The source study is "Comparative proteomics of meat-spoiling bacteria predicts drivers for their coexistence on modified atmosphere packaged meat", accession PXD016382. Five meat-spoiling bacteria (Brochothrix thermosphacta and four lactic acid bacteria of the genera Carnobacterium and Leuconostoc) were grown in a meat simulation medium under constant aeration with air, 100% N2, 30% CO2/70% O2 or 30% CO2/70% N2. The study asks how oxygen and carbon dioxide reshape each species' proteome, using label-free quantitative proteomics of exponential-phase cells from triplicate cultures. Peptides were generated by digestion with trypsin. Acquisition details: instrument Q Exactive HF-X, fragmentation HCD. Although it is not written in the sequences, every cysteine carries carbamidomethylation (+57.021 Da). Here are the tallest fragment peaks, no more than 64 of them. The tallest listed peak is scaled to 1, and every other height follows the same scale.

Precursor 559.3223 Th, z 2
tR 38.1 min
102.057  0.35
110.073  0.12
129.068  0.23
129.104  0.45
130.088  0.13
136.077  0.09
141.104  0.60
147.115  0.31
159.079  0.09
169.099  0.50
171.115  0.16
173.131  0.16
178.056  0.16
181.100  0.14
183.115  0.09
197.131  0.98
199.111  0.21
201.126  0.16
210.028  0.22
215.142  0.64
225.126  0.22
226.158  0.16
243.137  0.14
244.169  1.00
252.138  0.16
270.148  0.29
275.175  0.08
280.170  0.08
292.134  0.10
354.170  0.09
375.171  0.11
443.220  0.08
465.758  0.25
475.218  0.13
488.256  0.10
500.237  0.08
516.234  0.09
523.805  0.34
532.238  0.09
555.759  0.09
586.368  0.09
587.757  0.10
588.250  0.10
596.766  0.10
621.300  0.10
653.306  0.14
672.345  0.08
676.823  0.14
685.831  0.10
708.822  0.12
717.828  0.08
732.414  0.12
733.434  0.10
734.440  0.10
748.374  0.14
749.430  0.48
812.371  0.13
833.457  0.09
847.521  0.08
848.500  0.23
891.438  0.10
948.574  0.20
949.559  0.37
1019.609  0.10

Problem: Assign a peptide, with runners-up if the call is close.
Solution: APTVYQTIPK
Confidence: 0.99

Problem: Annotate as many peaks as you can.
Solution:
* 129.104 = y1-H2O
* 130.088 = y1-NH3
* 136.077 = immonium Y
* 141.104 = a2
* 147.115 = y1
* 169.099 = b2
* 226.158 = y2-H2O
* 244.169 = y2
* 252.138 = b3-H2O
* 270.148 = b3
* 523.805 = y9(2+)
* 586.368 = y5
* 749.430 = y6
* 848.500 = y7

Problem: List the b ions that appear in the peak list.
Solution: b2 and b3.

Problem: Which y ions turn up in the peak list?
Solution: y1, y2, y5, y6, y7 and y9.